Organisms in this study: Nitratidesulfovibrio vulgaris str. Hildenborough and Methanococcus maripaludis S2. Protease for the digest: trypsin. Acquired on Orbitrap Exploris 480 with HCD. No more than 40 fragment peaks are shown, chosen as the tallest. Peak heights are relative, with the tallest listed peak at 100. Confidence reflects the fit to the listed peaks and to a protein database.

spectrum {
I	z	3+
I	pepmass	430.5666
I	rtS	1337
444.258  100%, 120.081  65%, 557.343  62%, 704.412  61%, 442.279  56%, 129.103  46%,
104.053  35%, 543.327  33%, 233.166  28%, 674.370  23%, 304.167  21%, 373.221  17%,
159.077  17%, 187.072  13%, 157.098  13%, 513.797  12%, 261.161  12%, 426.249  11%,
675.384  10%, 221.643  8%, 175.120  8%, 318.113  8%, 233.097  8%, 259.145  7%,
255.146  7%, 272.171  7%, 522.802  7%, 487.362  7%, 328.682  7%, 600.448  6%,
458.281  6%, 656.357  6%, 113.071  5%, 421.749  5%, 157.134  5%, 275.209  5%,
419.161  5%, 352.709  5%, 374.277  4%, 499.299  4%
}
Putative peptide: GGMEDAELLVKK (confidence 90%)
Calculated mass: 1288.6697 Da | Intensity explained: 17% | Bonds covered: 6 of 11 | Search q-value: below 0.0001 | Protein: Glutamate N-acetyltransferase (argJ, P62065) | Protein positions: 84-95 | Measured neutral mass: 1288.678 Da | Stretches of unproven order: G1-M3, D5-E7
Ions assigned:
* 275.209 = y_2
* 374.277 = y_3
* 487.362 = y_4
* 600.448 = y_5
* 458.281 = y_8^2+
* 522.802 = y_9^2+
* 129.103 = y_1-H2O
* 513.797 = y_9-H2O^2+
* 104.053 = M immonium